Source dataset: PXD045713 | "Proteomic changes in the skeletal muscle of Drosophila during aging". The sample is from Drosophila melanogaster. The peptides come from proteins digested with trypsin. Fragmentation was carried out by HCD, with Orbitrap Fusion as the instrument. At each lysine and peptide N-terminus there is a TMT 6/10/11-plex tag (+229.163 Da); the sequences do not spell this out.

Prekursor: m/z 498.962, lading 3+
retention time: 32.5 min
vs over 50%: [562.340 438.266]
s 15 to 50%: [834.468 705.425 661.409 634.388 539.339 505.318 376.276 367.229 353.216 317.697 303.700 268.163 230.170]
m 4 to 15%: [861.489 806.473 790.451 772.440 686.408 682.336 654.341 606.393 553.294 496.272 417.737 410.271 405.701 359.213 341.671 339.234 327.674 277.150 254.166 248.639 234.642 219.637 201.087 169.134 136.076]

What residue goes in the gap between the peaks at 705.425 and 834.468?
Gap: 129.043 | Match: glutamate (E) | Residue mass: 129.043

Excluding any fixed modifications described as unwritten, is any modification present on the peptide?
No modifications to list.

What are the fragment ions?
y1 +K 376.28
y2 +E 505.32
y3 +G 562.34
y4 +V 661.41
y5 +E 790.45
y6 +A 861.49
b1 +H 367.23
b2 +A 438.27
b2++ 219.64
b3++ +P 268.16
b4 +V 634.39
b4++ 317.70
b5 +A 705.43
b5++ 353.22
b6 +E 834.47
b6++ 417.74
y5-H2O 772.44
a1 339.23
a2 410.27
a4 606.39
a6 806.47
AE internal 201.09
cleaved tag 230.17

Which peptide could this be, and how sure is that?
HAPVAEVGEK
Posterior probability: 99%
Also possible: none close

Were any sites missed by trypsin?
None were missed.